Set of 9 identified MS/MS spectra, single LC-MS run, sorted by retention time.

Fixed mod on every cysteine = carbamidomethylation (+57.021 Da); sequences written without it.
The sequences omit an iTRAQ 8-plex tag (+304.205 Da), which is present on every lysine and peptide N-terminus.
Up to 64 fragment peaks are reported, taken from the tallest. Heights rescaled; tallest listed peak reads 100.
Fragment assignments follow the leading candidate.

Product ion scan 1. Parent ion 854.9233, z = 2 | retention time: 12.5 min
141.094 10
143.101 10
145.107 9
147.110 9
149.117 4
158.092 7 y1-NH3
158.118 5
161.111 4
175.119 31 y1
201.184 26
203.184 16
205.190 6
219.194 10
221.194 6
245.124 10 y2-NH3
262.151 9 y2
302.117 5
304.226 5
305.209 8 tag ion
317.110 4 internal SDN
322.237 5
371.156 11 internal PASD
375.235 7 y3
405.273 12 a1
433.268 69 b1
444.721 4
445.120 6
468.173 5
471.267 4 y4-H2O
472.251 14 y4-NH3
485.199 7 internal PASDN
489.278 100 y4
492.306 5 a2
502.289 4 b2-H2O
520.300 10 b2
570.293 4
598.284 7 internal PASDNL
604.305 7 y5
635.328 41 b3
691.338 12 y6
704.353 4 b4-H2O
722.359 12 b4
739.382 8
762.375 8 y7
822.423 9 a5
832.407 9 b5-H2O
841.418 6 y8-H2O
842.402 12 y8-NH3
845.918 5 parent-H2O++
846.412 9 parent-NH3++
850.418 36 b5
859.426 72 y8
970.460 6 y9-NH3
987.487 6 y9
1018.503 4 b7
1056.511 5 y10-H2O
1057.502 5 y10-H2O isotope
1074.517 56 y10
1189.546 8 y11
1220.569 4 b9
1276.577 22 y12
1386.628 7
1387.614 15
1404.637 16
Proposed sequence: QSDSQPASDNLSR
Match probability: 99%
Close rivals: n/a
Calculated monoisotopic mass: 1707.8331 Da; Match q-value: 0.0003; Neutral mass: 1707.832 Da; Order not fixed by the main ion series: none

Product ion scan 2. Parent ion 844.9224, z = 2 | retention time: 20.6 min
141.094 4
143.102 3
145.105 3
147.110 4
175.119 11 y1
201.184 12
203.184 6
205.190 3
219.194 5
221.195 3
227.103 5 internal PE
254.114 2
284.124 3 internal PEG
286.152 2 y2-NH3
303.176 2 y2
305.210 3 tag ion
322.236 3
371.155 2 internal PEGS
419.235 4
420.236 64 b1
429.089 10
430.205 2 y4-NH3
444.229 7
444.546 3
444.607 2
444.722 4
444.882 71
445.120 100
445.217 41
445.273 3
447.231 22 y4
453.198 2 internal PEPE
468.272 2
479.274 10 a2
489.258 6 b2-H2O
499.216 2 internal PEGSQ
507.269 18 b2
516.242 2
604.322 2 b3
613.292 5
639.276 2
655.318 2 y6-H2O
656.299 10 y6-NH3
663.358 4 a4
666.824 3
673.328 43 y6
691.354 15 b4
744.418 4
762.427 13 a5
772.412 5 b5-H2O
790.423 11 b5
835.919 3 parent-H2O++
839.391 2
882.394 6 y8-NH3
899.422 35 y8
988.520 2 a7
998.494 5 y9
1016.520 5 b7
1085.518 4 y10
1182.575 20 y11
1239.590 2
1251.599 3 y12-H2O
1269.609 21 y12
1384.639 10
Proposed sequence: DSPSVPEPEGSQR
Match probability: 99%
Close rivals: n/a
Calculated monoisotopic mass: 1687.8320 Da; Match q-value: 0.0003; Neutral mass: 1687.830 Da; Order not fixed by the main ion series: P6-E7, P8-E9, G10-S11

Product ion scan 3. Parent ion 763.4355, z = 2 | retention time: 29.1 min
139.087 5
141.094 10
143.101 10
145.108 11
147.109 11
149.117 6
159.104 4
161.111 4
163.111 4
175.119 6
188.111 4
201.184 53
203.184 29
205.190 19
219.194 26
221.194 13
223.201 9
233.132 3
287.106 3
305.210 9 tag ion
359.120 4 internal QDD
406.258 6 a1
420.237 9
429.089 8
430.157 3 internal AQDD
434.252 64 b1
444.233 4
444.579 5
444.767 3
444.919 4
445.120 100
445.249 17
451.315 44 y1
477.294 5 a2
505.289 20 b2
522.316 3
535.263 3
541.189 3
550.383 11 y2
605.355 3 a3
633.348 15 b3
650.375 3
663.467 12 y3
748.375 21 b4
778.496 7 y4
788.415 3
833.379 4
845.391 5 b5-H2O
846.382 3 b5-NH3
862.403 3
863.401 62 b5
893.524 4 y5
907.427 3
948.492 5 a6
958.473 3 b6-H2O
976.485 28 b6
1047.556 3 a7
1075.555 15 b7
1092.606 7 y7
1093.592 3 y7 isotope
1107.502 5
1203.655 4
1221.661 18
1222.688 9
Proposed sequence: EAQDDLVK
Match probability: 99%
Close rivals: n/a
Calculated monoisotopic mass: 1524.8609 Da; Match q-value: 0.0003; Neutral mass: 1524.856 Da; Order not fixed by the main ion series: none

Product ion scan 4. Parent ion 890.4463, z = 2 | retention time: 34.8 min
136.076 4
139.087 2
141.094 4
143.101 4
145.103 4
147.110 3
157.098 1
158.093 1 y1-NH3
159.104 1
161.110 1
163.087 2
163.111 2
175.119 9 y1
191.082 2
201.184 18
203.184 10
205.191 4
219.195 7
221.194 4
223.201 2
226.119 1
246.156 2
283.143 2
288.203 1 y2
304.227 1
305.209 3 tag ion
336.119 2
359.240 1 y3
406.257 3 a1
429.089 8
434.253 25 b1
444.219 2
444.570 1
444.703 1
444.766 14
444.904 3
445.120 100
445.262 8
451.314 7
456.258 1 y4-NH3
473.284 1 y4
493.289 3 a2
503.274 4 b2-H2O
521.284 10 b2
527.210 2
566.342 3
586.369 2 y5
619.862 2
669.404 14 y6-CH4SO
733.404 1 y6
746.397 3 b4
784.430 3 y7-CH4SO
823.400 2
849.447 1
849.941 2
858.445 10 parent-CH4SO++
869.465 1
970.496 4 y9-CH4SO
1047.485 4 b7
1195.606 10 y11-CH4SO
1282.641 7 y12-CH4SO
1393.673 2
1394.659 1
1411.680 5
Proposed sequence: ESPQGEDM[Oxidation]LNAIR
Match probability: 99%
Close rivals: n/a
Calculated monoisotopic mass: 1778.8776 Da; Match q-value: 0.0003; Neutral mass: 1778.878 Da; Order not fixed by the main ion series: P3-Q4, G5-D7

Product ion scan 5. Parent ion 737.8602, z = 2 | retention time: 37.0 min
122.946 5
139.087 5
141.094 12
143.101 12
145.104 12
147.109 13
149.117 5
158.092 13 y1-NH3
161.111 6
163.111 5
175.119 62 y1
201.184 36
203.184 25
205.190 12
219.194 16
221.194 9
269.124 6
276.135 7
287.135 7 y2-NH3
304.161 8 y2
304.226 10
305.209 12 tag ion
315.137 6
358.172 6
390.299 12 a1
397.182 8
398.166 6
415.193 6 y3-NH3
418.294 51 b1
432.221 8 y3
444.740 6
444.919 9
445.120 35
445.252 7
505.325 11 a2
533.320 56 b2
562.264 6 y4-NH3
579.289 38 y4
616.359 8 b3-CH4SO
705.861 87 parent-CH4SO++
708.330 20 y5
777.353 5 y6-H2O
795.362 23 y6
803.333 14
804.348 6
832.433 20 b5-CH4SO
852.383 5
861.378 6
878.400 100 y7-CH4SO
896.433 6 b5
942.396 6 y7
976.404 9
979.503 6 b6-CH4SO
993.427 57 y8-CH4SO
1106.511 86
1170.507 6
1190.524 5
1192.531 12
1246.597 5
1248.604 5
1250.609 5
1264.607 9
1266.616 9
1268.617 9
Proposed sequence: LDM[Oxidation]SEFQER
Match probability: 99%
Close rivals: n/a
Calculated monoisotopic mass: 1473.7076 Da; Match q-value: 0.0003; Neutral mass: 1473.706 Da; Order not fixed by the main ion series: none

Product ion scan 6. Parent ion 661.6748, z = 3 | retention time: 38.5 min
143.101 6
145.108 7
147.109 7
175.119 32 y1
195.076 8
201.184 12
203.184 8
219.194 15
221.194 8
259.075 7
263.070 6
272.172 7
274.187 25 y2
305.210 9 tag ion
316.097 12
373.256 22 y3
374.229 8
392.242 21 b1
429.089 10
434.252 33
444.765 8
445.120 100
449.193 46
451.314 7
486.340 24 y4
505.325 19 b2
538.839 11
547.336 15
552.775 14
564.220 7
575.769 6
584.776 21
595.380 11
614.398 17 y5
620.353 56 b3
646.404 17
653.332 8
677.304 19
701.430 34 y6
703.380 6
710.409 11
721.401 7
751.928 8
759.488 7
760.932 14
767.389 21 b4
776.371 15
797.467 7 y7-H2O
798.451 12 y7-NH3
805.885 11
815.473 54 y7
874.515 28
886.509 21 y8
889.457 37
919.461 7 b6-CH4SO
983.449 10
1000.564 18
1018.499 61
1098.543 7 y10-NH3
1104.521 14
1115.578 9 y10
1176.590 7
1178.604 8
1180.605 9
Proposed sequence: SLDM[Oxidation]TDNANSQLVVR
Match probability: 99%
Close rivals: n/a
Calculated monoisotopic mass: 1982.0046 Da; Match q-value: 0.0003; Neutral mass: 1982.003 Da; Order not fixed by the main ion series: D6-N7

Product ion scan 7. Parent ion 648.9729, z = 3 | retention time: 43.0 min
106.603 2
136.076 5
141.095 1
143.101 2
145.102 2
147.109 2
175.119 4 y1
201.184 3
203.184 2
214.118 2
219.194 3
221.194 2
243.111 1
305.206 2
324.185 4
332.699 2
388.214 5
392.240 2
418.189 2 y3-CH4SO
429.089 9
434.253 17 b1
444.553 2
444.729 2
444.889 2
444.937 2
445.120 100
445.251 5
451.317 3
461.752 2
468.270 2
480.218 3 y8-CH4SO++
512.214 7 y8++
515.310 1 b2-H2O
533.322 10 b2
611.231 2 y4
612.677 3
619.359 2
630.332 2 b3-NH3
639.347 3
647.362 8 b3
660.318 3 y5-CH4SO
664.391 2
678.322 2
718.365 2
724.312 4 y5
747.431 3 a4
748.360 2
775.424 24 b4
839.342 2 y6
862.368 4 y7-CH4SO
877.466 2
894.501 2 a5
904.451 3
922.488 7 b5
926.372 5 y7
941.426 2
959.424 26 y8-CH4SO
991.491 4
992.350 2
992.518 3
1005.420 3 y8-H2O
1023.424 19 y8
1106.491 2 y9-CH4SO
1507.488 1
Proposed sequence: EVNQFPSDIECM[Oxidation]R
Match probability: 99%
Close rivals: n/a
Calculated monoisotopic mass: 1943.9024 Da; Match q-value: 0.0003; Neutral mass: 1943.897 Da; Order not fixed by the main ion series: E10-M12

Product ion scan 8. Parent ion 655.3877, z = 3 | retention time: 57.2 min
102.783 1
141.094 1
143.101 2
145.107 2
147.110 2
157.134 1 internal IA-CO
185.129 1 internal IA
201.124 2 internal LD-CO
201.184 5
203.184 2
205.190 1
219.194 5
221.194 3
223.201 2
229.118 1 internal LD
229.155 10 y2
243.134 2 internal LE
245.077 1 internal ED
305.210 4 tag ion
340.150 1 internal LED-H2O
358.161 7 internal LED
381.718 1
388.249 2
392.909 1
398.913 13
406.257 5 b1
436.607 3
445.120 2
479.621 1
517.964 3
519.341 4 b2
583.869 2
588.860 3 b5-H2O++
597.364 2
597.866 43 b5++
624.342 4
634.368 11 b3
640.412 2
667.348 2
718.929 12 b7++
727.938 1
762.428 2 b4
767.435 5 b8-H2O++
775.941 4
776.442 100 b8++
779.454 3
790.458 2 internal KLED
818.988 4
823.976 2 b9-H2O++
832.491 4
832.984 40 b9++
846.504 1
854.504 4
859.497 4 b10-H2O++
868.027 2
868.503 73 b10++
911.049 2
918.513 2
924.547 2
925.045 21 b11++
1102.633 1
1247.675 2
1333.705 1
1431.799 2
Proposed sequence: TLDQKLEDIALP
Match probability: 99%
Close rivals: n/a
Calculated monoisotopic mass: 1963.1451 Da; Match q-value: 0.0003; Neutral mass: 1963.141 Da; Order not fixed by the main ion series: L6-E7

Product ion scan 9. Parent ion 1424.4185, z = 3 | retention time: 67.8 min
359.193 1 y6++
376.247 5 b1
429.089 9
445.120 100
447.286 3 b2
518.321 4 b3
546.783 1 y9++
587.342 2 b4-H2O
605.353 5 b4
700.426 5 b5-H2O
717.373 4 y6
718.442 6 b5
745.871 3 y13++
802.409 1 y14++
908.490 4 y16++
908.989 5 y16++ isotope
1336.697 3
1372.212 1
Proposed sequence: AAASIPETEELIAPGTPIQFDIVLPATEFLDQNRGSR
Match probability: 90%
Close rivals: n/a
Calculated monoisotopic mass: 4270.2428 Da; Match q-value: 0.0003; Neutral mass: 4270.234 Da; Order not fixed by the main ion series: P6-D21, I22-V23, P25-E28, F29-D31, Q32-R37

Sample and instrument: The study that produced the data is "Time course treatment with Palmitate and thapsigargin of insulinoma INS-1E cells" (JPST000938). Material from Rattus rattus was analysed. Experimental condition: material: INS-1E insulinoma cells; strain: INS-1E. Protease for the digest: trypsin. Acquisition details: instrument LTQ Orbitrap Velos, fragmentation HCD.